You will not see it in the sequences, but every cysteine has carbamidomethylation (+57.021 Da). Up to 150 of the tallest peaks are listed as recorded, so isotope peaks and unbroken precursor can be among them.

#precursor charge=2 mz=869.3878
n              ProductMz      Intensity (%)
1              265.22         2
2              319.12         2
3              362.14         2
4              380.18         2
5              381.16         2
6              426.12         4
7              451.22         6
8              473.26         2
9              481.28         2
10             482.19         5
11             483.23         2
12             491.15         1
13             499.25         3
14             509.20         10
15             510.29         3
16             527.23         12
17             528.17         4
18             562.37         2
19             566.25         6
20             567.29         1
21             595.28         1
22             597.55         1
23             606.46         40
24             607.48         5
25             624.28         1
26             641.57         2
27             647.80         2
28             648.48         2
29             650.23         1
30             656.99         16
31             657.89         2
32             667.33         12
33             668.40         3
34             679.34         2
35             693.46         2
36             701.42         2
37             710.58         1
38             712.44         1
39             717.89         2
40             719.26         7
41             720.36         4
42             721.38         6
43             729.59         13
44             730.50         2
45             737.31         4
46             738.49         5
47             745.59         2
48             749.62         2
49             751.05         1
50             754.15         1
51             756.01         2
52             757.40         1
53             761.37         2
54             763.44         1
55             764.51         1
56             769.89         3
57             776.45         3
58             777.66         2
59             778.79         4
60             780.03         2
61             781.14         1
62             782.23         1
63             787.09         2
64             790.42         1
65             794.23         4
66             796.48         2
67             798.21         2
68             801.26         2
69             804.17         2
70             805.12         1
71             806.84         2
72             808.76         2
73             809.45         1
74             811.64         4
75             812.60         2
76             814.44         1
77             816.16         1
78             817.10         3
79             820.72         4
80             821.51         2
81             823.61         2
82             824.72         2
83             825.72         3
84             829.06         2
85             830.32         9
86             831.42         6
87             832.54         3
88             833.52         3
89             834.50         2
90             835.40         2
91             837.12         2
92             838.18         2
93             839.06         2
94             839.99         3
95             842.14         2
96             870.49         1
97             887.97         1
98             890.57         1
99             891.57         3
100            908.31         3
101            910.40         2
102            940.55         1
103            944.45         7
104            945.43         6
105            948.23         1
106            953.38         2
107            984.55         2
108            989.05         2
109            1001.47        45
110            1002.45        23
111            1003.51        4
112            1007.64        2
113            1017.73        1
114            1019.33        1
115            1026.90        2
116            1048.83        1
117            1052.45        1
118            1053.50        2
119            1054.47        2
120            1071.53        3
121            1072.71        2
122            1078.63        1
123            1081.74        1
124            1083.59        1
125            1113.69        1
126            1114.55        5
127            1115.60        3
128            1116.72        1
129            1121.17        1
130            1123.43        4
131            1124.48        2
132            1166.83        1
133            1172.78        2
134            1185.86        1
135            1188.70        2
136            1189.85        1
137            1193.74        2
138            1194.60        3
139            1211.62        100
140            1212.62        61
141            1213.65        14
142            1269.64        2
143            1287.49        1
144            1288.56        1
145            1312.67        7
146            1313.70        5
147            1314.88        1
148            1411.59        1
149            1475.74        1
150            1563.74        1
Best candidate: FDYTPIGNYTDFER
P(correct): 99%
Runners-up: none
Mods: none
Monoisotopic mass: 1736.7682 Da
Share of listed intensity explained: 62%
Backbone bonds with an ion: 10 of 13
Protein's organism: Mesomycoplasma hyopneumoniae
Observed mass: 1736.761 Da
Fragment matches:
426.12 b3
451.22 y3
499.25 a4
509.20 b4-H2O
510.29 b4-H2O isotope
527.23 b4
528.17 b4 isotope
566.25 y4
567.29 y4 isotope
606.46 y10++
656.99 y11++
667.33 y5
668.40 y5 isotope
729.59 y12-H2O++
737.31 b6
738.49 y12++
776.45 b7-H2O
830.32 y6
908.31 b8
944.45 y7
1001.47 y8
1002.45 y8 isotope
1053.50 b9-H2O
1071.53 b9
1072.71 b9 isotope
1114.55 y9
1115.60 y9 isotope
1194.60 y10-NH3
1211.62 y10
1212.62 y10 isotope
1312.67 y11
1313.70 y11 isotope

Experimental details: Organisms in this study: Mesomycoplasma hyopneumoniae 232 and Mycoplasma feriruminatoris. Conditions of this sample: strain: 232; material: cells; medium: Hayflick medium without glucose with 0.5% sodium pyruvate; time: 48 h growth. The protein sample was treated with trypsin for digestion. Fragmentation: CID; instrument: LTQ Orbitrap Velos. Fragment masses are of low resolution, good to about 0.5 m/z.